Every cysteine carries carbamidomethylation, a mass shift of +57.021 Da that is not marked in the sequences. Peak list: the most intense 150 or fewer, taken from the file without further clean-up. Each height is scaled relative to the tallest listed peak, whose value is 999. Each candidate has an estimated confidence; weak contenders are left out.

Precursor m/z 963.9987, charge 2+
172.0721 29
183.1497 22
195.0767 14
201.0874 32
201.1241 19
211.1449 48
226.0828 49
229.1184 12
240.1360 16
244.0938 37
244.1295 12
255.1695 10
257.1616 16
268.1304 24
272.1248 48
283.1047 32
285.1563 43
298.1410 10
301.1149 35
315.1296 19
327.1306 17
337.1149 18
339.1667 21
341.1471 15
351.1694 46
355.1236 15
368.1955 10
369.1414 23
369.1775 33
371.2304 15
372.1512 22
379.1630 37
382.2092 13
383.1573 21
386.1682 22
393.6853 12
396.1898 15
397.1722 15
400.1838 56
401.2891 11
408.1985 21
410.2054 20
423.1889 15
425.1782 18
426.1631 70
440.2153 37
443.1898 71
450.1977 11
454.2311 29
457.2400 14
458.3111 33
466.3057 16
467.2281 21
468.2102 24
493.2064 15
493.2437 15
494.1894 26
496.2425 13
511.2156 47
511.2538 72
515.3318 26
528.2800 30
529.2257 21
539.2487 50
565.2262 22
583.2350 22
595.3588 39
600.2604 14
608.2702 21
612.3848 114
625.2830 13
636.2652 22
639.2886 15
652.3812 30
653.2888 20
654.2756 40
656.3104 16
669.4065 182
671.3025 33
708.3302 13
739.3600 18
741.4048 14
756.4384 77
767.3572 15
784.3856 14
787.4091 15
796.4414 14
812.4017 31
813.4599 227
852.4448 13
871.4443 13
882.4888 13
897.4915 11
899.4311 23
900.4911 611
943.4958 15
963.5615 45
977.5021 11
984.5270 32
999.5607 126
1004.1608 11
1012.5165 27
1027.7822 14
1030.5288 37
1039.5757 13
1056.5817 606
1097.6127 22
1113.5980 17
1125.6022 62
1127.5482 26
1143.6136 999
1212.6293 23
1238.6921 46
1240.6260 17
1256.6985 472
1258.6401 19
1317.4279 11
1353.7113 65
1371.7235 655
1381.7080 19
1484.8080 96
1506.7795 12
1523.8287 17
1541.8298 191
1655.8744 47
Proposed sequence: AAENGLDLSGVSGSGPGGRIL
Probability: 0.99
Bond coverage: 16 of 20 | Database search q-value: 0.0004 | Organism: Caenorhabditis elegans | Precursor neutral mass: 1925.983 Da
Marked peaks:
172.07 → internal NG
201.09 → internal AE
201.12 → internal LS
226.08 → internal EN-H2O
229.12 → internal LD
244.09 → internal EN
244.13 → a3
272.12 → b3
283.10 → internal ENG-H2O
285.16 → internal NGL
301.11 → internal ENG
315.13 → internal AEN
369.14 → b4-NH3
372.15 → internal AENG
386.17 → b4
400.18 → internal NGLD
401.29 → y3
425.18 → b5-H2O
426.16 → b5-NH3
443.19 → b5
458.31 → y4
515.33 → y5
539.25 → b6-NH3
595.36 → y6-NH3
612.38 → y6
652.38 → y7-NH3
653.29 → b7-H2O
654.28 → b7-NH3
669.41 → y7
671.30 → b7
756.44 → y8
767.36 → b8-NH3
784.39 → b8
813.46 → y9
882.49 → y10-H2O
900.49 → y10
999.56 → y11
1056.58 → y12
1125.60 → y13-H2O
1143.61 → y13
1238.69 → y14-H2O
1256.70 → y14
1353.71 → y15-H2O
1371.72 → y15
1484.81 → y16
1523.83 → y17-H2O
1541.83 → y17
1655.87 → y18

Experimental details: Organism(s): Caenorhabditis elegans. Sample conditions: strain: syp-4::ha(ie29); gfp::cosa-1(meIs8); genotype: HA-tagged SYP-4, GFP-tagged COSA-1; material: meiotic nuclei from germline; time: young adult (48 hours after L1); medium: peptone-enriched nematode growth medium with E. coli OP50; treatment: bait: anti-HA antibody (SYP-4::HA); extract: anti-HA immunoprecipitation, in-gel digestion. The sample was digested using chymotrypsin.